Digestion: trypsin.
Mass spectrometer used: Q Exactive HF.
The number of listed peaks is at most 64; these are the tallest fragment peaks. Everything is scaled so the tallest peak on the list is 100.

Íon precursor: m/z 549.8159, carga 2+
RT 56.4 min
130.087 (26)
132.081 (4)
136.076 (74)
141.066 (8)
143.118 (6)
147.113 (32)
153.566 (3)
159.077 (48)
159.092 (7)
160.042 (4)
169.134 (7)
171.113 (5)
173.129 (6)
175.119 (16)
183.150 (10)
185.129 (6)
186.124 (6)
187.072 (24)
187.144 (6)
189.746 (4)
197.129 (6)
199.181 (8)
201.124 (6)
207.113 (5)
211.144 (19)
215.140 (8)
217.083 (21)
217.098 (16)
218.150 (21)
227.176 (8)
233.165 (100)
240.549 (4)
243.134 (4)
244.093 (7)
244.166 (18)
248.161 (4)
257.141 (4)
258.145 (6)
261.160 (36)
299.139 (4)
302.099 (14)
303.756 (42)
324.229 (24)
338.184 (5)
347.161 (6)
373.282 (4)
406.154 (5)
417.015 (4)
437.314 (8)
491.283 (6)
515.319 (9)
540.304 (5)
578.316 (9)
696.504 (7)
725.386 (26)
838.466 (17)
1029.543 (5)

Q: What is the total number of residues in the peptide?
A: Its length is 10 residues.

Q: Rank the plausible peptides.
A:
1. FLLFSSSVAK [0.99]

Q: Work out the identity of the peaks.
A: a2 = 233.165, b2 = 261.160, y1 = 147.113, y7 = 725.386, y1-NH3 = 130.087, y2 = 218.150, y8 = 838.466, y6 = 578.316, y2-NH3 = 201.124, SVA internal = 258.145, y5 = 491.283